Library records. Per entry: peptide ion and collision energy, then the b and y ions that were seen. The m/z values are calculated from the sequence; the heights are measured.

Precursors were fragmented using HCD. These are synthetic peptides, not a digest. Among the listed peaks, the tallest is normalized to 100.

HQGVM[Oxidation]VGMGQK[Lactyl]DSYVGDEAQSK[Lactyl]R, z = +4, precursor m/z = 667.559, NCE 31
175.119 54 y1
264.140 8 y6^3
266.125 9 b2
285.129 4 b5^2
295.666 5 y4^2
323.146 1 b3
331.185 13 y5^2
363.174 3 b7^2
375.235 12 y2
422.215 6 b4
453.220 16 y7^2
462.267 36 y3
481.731 2 y8^2
481.883 3 b13^3
521.234 69 b10^2
569.250 10 b5
569.261 10 b15^3
588.268 3 b16^3
590.326 50 y4
621.292 4 b11^2
648.299 2 y16^3
656.312 2 y11^2
661.363 54 y5
678.805 3 b12^2
713.826 1 y12^2
722.321 6 b13^2
725.340 4 b7
749.340 8 y19^3
782.363 2 y20^3
790.405 14 y6
813.884 2 y13^2
853.387 10 b15^2
905.432 16 y7
906.424 7 y15^2
962.454 100 y8
1000.455 6 y17^2
1039.451 2 b19^2
1061.522 27 y9
1224.585 1 y10
1311.618 3 y11

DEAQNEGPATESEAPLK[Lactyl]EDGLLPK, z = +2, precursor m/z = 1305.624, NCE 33
147.113 16 y1
244.166 94 y2
245.077 44 b2
316.114 26 b3
357.250 17 y3
444.173 19 b4
527.355 23 y5
642.382 15 y6
687.258 29 b6
771.425 13 y7
933.988 11 y17^2
971.541 20 y8
1181.678 100 y10
1252.715 34 y11
1468.789 46 y13
1597.832 16 y14
1698.880 23 y15
1866.969 13 y17
1923.991 17 y18

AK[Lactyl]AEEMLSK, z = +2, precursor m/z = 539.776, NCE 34
147.113 14 y1
234.145 26 y2
272.160 31 b2
343.198 9 b3
347.229 15 y3
472.240 2 b4
478.269 11 y4
504.258 12 y8^2
601.283 1 b5
607.312 12 y5
732.323 1 b6
736.355 23 y6
807.392 100 y7
1007.508 3 y8